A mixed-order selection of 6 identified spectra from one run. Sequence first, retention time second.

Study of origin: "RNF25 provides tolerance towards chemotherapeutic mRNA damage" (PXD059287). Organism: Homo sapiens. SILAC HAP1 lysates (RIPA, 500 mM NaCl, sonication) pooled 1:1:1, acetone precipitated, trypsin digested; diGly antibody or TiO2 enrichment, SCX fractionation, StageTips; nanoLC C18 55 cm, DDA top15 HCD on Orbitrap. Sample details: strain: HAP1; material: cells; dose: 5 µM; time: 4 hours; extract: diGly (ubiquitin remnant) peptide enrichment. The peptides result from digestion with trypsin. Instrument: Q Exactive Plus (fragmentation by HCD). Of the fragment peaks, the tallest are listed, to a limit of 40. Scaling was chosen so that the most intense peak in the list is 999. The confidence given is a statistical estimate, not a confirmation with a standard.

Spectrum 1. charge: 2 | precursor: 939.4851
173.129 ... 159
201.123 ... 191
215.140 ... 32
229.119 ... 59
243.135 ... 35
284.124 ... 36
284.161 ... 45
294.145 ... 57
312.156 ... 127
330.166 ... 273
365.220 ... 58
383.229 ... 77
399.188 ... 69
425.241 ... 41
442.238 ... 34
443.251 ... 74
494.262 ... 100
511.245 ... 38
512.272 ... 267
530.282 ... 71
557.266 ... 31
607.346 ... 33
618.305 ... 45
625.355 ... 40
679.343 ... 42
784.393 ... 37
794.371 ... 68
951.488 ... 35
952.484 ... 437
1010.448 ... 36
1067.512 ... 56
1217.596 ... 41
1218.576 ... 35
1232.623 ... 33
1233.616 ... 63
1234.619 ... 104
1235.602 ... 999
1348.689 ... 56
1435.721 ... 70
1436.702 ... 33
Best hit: TVELSIPADPANLDSEAK[+8.0142]
Confidence: high
Alternative assignments: none
Peak identities:
173.13: a2
201.12: b2
215.14: EL-CO internal
229.12: VE internal
243.14: EL internal
284.12: PAD internal
312.16: b3-H2O
330.17: b3
425.24: b4-H2O
442.24: y4
443.25: b4
512.27: b5-H2O
530.28: b5
557.27: y5
618.31: y12(2+)
625.36: b6-H2O
784.39: y7
952.48: y9
1067.51: y10
1217.60: y12-H2O
1218.58: y12-NH3
1235.60: y12
1348.69: y13
1435.72: y14
Retention time: 61.7 min

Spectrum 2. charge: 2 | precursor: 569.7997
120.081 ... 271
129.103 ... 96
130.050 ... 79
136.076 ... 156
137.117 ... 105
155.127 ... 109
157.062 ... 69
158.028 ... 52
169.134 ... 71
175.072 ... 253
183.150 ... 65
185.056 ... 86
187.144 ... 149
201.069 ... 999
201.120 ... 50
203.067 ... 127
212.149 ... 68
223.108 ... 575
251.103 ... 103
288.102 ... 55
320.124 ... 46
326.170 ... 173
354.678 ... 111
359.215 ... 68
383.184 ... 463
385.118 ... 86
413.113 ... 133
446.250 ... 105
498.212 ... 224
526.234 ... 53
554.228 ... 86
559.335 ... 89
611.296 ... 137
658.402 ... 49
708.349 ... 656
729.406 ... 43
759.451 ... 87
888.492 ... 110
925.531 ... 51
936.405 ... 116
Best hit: SYETVLSFGK[+8.0142]
Confidence: high
Alternative assignments: none
Peak identities:
120.08: Imm-F
136.08: Imm-Y
137.12: y1-H2O
155.13: y1
212.15: y2
223.11: a2
251.10: b2
359.22: y3
446.25: y4
559.34: y5
658.40: y6
759.45: y7
888.49: y8
Retention time: 54.7 min

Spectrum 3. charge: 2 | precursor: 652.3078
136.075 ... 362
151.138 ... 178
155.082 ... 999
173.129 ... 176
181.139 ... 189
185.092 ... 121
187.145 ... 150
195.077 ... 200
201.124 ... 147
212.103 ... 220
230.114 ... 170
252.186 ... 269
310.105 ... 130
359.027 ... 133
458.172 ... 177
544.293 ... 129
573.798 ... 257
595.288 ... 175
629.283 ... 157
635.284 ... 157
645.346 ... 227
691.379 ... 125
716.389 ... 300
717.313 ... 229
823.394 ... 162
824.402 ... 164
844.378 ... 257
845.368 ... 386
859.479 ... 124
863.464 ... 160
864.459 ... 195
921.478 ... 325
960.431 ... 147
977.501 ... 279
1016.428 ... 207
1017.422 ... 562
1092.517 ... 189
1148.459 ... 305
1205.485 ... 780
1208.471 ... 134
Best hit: NPDGGFATYETK[+4.0251]
Confidence: high
Alternative assignments: none
Peak identities:
136.08: Imm-Y
151.14: y1
195.08: b2-NH3
212.10: b2
252.19: y2
310.11: b3-NH3
544.29: y4
595.29: y11(2+)
645.35: y5
1092.52: y10
Retention time: 35.8 min

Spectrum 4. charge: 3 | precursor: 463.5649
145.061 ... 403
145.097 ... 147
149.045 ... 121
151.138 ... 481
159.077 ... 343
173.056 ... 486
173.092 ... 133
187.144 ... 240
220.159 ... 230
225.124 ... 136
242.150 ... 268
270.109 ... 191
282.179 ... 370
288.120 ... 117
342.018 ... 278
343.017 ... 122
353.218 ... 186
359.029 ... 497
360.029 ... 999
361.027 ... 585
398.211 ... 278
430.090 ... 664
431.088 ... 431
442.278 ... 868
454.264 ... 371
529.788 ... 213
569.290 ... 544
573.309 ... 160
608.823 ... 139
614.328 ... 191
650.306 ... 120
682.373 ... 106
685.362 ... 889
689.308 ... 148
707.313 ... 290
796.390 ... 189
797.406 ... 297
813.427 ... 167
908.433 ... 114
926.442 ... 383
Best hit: GDASK[+4.0251]EDIDTAMK[+4.0251]
Confidence: high
Alternative assignments: none
Peak identities:
145.06: a2
151.14: y1
173.06: b2
270.11: DTA-H2O internal
282.18: y2
288.12: DTA internal
353.22: y3
454.26: y4
529.79: y9(2+)
569.29: y5
573.31: y10(2+)
608.82: y11(2+)
682.37: y6
689.31: b7-H2O
707.31: b7
797.41: y7
908.43: y8-H2O
926.44: y8
Retention time: 26.2 min

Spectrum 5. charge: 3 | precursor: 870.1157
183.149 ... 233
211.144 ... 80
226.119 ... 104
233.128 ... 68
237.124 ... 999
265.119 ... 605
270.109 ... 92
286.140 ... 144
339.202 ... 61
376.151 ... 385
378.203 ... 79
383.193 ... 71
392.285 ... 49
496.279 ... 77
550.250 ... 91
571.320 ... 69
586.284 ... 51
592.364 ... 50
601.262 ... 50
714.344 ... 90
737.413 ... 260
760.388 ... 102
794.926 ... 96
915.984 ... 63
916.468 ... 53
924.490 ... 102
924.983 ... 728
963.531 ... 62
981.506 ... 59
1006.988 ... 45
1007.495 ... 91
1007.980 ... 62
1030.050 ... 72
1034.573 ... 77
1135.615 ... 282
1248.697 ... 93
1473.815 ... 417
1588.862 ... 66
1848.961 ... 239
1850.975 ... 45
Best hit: TYLGDPIPYDPQITAEELAEK[+8.0142]TK[+8.0142]
Confidence: high
Alternative assignments: none
Peak identities:
183.15: PI-CO internal
211.14: PI internal
226.12: PQ internal
237.12: a2
265.12: b2
270.11: GDP internal
286.14: LGD internal
339.20: PQI internal
376.15: PYD internal
378.20: b3
383.19: LGDP internal
392.29: y3
550.25: b5
586.28: PIPYD internal
592.36: y5
601.26: PYDPQ internal
714.34: PYDPQI internal
737.41: y13(2+)
760.39: b7
794.93: y14(2+)
915.98: y16-H2O(2+)
916.47: y16-NH3(2+)
924.98: y16(2+)
963.53: y8
1030.05: y18(2+)
1034.57: y9
1135.62: y10
1248.70: y11
1473.82: y13
1848.96: y16
Retention time: 68.9 min

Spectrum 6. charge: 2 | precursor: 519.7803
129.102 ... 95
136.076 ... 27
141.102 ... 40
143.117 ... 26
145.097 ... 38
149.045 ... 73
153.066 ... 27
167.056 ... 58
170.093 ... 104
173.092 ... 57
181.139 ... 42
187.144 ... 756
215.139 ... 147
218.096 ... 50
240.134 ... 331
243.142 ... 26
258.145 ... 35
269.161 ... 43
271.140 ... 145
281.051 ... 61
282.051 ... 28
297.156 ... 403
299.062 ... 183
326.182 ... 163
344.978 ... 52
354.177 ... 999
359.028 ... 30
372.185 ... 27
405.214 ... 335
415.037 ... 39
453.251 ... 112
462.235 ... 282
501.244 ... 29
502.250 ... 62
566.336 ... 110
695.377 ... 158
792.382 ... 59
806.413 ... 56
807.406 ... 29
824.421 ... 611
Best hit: TIEELSNAR[+6.0201]
Confidence: high
Alternative assignments: none
Peak identities:
181.14: y1
187.14: a2
215.14: b2
453.25: y4
566.34: y5
695.38: y6
806.41: y7-H2O
824.42: y7
Retention time: 30.9 min